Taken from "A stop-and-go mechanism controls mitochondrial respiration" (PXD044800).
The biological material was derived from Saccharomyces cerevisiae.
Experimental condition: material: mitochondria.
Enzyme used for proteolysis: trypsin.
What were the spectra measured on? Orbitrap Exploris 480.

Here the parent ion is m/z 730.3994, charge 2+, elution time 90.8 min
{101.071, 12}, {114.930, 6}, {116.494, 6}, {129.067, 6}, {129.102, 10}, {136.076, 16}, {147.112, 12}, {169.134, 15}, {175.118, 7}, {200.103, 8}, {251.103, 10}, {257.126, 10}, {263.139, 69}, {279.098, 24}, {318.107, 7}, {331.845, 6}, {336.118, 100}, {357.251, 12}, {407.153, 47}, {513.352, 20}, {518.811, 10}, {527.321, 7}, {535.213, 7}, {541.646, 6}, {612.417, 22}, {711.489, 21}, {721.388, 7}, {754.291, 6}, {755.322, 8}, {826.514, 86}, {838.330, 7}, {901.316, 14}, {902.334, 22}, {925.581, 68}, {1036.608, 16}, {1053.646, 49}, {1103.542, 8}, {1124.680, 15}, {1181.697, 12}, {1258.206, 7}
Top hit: (fo)-SYGAQVDVVRPLK (confidence 0.90)
Modified residues: formylation on the N-terminus
Chemical formula: C65H106N18O20
Explained intensity: 78%
Protein match: Alanine--glyoxylate aminotransferase 1 (AGX1, P43567)
Position in protein: 107-119
Species: Saccharomyces cerevisiae
Order taken from the database: S1-Y2, P11-L12
Peaks accounted for:
  101.071 imm Q
  129.067 internal GA
  129.102 y_1-H2O
  136.076 imm Y
  147.112 y_1
  200.103 internal AQ
  251.103 a_2
  257.126 internal GAQ
  279.098 b_2
  318.107 b_3-H2O
  336.118 b_3
  357.251 y_3
  407.153 b_4
  513.352 y_4
  518.811 y_9-NH3²⁺
  527.321 y_9²⁺
  535.213 b_5
  612.417 y_5
  711.489 y_6
  721.388 prec-H2O²⁺
  826.514 y_7
  925.581 y_8
  1036.608 y_9-NH3
  1053.646 y_9
  1103.542 b_10
  1124.680 y_10
  1181.697 y_11